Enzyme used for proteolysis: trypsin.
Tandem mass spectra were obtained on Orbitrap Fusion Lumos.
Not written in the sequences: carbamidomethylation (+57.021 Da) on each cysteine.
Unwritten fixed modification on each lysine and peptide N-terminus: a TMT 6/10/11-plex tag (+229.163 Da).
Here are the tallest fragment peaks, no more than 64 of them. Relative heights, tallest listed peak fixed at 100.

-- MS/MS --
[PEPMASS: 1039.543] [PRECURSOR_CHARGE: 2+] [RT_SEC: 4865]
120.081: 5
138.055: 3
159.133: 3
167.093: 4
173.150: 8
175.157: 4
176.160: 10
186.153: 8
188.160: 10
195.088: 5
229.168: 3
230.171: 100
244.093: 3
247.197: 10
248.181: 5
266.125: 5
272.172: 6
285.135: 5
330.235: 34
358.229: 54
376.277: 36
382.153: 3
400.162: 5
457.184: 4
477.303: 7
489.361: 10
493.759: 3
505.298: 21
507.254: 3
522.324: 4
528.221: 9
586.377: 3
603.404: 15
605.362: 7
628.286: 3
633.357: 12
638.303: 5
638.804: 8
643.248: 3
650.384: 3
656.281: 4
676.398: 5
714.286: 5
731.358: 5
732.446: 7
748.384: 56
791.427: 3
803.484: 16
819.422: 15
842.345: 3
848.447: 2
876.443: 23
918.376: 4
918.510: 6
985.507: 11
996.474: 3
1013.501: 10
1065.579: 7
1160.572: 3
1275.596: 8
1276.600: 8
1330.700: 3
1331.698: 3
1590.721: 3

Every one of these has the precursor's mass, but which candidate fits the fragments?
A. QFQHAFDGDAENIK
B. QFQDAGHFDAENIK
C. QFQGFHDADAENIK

B

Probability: 99%
Annotation: 376.277 y1; 489.361 y2; 603.404 y3; 732.446 y4; 803.484 y5; 918.510 y6; 1065.579 y7; 1330.700 y10; 358.229 b1; 505.298 b2; 633.357 b3; 748.384 b4; 819.422 b5; 876.443 b6; 1013.501 b7; 507.254 b7^2+; 1160.572 b8; 1275.596 b9; 638.303 b9^2+; 586.377 y3-NH3; 731.358 b4-NH3; 996.474 b7-NH3; 330.235 a1; 477.303 a2; 605.362 a3; 791.427 a5; 848.447 a6; 985.507 a7; 167.093 int GH-CO; 195.088 int GH; 244.093 int QD; 266.125 int AGH; 285.135 int HF; 400.162 int HFD; 457.184 int GHFD; 120.081 Imm-F; 230.171 cleaved tag; 638.804 b9^2+ isotope; 1276.600 b9 isotope; 1331.698 y10 isotope